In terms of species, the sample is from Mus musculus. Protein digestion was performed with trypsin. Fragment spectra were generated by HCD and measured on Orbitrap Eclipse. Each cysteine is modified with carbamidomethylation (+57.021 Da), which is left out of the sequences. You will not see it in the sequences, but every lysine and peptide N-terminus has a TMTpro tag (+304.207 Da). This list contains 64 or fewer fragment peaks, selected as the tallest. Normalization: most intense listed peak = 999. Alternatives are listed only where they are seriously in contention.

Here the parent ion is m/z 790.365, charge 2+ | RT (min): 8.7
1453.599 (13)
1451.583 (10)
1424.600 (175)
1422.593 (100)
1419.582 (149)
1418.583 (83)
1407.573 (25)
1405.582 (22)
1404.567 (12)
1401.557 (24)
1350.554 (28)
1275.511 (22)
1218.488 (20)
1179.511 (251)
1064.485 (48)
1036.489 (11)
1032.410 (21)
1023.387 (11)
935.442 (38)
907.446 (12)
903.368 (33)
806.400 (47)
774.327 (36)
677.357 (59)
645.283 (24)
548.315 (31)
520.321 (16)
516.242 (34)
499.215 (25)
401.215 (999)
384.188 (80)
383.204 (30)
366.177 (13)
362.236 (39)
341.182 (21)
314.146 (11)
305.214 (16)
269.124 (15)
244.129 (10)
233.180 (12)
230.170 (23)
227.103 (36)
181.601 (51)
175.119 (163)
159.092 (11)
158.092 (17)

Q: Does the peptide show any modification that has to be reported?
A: No, there is none to report.

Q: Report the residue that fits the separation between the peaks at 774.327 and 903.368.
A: The match is glutamate (E): gap 129.041, residue mass 129.043.

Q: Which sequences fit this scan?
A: GWEEEEDPER, probability 99%

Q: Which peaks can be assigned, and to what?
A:
  175.119 y1+
  401.215 y3+
  516.242 y4+
  645.283 y5+
  774.327 y6+
  903.368 y7+
  1032.410 y8+
  1218.488 y9+
  362.236 b1+
  548.315 b2+
  677.357 b3+
  806.400 b4+
  935.442 b5+
  1064.485 b6+
  1179.511 b7+
  158.092 y1-NH3+
  383.204 y3-H2O+
  384.188 y3-NH3+
  499.215 y4-NH3+
  520.321 a2+
  907.446 a5+
  1036.489 a6+
  227.103 int(PE)
  159.092 imm. W
  305.214 cleaved tag

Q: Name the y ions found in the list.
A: y1, y3, y4, y5, y6, y7, y8 and y9.

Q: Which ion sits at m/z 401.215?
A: The ion observed at m/z 401.215 is y3+. It represents the last 3 residues (PER), charge 1+.

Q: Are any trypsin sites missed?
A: Zero missed sites.